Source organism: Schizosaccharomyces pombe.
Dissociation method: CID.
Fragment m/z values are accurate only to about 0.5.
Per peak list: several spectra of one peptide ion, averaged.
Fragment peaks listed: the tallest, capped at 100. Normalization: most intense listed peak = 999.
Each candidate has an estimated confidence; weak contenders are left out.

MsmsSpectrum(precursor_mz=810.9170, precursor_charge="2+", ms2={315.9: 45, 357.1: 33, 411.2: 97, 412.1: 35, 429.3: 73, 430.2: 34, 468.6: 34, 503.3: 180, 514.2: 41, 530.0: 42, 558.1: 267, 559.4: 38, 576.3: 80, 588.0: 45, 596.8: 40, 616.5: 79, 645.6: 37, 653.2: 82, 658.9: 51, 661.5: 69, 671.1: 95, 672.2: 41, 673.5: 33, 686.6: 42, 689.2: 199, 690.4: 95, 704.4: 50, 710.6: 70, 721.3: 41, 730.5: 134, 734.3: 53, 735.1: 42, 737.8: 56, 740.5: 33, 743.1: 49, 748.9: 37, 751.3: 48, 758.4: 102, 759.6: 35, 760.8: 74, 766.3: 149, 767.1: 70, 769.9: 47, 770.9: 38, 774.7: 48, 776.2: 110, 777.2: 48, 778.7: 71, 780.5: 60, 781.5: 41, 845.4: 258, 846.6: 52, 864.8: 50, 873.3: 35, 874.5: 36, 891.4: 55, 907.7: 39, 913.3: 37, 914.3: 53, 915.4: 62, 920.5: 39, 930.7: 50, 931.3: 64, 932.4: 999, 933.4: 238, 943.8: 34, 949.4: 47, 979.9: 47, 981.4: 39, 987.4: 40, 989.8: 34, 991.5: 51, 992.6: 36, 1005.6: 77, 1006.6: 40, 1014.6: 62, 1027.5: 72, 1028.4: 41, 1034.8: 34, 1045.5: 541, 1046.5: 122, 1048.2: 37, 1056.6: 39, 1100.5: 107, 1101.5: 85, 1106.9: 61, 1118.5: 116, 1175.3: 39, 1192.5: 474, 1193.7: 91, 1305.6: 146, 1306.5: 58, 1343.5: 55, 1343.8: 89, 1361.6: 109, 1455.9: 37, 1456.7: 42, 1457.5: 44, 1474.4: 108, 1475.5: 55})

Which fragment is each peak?
m/z 411.2: b3-H2O
m/z 412.1: b3-H2O isotope
m/z 429.3: b3
m/z 503.3: y4
m/z 558.1: b4-H2O
m/z 576.3: b4
m/z 616.5: y5
m/z 653.2: y11++
m/z 671.1: b5-H2O
m/z 672.2: b5-H2O isotope
m/z 689.2: b5
m/z 730.5: y6
m/z 758.4: b6-H2O
m/z 759.6: b6-H2O isotope
m/z 776.2: b6
m/z 777.2: b6 isotope
m/z 845.4: y7
m/z 846.6: y7 isotope
m/z 873.3: b7-H2O
m/z 891.4: b7
m/z 915.4: y8-NH3
m/z 932.4: y8
m/z 933.4: y8 isotope
m/z 987.4: b8-H2O
m/z 1005.6: b8
m/z 1006.6: b8 isotope
m/z 1027.5: y9-H2O
m/z 1045.5: y9
m/z 1046.5: y9 isotope
m/z 1100.5: b9-H2O
m/z 1118.5: b9
m/z 1192.5: y10
m/z 1193.7: y10 isotope
m/z 1305.6: y11
m/z 1306.5: y11 isotope
m/z 1343.5: b11-H2O
m/z 1361.6: b11
m/z 1456.7: b12-H2O

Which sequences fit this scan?
EWLFLSDNINELK
Match confidence: confident

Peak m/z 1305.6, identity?
m/z 1305.6 is assigned as y11, that is, the last 11 residues (LFLSDNINELK), charge 1+.

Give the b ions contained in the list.
b3, b4, b5, b6, b7, b8, b9 and b11.

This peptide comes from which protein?
Enolase-phosphatase E1 (utr4, Q9P6Q2), residues 166 to 178.